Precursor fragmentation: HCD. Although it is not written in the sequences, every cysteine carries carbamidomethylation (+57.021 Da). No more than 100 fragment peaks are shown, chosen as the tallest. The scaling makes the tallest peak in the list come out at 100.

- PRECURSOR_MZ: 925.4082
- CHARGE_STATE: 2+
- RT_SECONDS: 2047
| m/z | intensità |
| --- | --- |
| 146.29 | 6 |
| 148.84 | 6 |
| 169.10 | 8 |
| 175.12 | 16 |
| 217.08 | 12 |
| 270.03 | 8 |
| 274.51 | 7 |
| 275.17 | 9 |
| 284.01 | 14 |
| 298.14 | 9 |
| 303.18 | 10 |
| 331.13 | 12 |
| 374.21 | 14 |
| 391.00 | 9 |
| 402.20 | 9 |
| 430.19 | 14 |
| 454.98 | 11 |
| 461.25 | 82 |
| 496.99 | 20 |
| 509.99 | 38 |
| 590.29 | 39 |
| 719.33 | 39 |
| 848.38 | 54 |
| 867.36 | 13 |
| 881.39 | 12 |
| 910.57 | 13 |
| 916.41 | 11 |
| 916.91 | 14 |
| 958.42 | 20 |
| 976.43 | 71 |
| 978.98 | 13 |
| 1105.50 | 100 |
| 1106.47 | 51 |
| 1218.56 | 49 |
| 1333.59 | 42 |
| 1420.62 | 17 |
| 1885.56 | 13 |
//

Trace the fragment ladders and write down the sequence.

From precursor m/z 925.4082 and charge 2+, the neutral mass comes to 1848.802 Da.

y ions in order from the C-terminus, measured from water plus a proton (19.018):
y1 175.12: +156.10 = R
y2 303.18: +128.06 = Q
y3 374.21: +71.03 = A
y4 461.25: +87.04 = S
y5 590.29: +129.04 = E
y6 719.33: +129.04 = E
y7 848.38: +129.05 = E
y8 976.43: +128.05 = Q
y10 1218.56: +242.13 = possibly E + L/I, or K + N
y11 1333.59: +115.03 = D
y12 1420.62: +87.03 = S
Step from the last y ion to MH+: 429.19 = an open gap

That gives [gap 429.19]SD[gap 242.13]QEEESAQR; these steps do not settle the rest.

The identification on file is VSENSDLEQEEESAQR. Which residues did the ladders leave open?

VSEN weighs 429.186, for the gap of 429.19.
LE weighs 242.127, for the gap of 242.13.
The whole peptide comes to 1848.797 Da, against 1848.802 measured.

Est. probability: 99%
Annotation: 175.12 y1; 303.18 y2; 374.21 y3; 461.25 y4; 590.29 y5; 719.33 y6; 848.38 y7; 976.43 y8; 1218.56 y10; 1333.59 y11; 1420.62 y12; 430.19 b4; 958.42 y8-H2O; 867.36 y15-NH3++; 169.10 b2-H2O; 298.14 b3-H2O; 916.41 p-H2O++; 916.91 p-NH3++; 217.08 SE internal; 331.13 SEN internal